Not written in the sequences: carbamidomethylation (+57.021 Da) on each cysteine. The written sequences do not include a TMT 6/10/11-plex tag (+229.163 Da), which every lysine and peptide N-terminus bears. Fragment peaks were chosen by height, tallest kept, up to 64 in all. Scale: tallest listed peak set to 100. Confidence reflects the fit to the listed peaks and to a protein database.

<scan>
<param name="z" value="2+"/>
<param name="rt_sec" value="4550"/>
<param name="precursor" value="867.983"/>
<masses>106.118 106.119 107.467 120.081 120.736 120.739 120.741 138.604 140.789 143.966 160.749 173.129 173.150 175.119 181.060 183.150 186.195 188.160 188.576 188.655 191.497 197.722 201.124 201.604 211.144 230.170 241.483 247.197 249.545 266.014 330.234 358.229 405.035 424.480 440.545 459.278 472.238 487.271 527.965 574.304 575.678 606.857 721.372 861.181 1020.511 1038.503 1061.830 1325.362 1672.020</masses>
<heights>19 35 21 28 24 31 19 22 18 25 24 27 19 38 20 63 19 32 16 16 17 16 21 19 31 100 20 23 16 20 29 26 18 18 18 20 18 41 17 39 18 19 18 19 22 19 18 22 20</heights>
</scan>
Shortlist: {"QESFATGSLPITVR": 0.90}
PTMs: only the fixed ones; Molecular formula: C74[13C]4H128N19[15N]O24; Calculated monoisotopic mass: 1733.9515 Da; Matched intensity: 28%; Bond coverage: 5 of 13; Protein match: DNA replication licensing factor Mcm2 (Mcm2, P49735); Order taken from the database: A5-V13
Matched peaks: 120.08 = imm F, 175.12 = y1, 230.17 = whole tag, 330.23 = a1, 358.23 = b1, 459.28 = a2, 487.27 = b2, 574.30 = b3, 721.37 = b4

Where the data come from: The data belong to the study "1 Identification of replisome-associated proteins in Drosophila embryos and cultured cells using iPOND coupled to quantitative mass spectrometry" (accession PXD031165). Species of origin: Drosophila melanogaster. Sample details: material: whole embryos; time: 3-5 h after egg laying (post-MZT); extract: iPOND streptavidin pull-down of EdU-labelled nascent chromatin; multiplexed conditions: EdU pulse and thymidine chase replicates. Peptides were generated by digestion with trypsin. Fragmentation was done with HCD.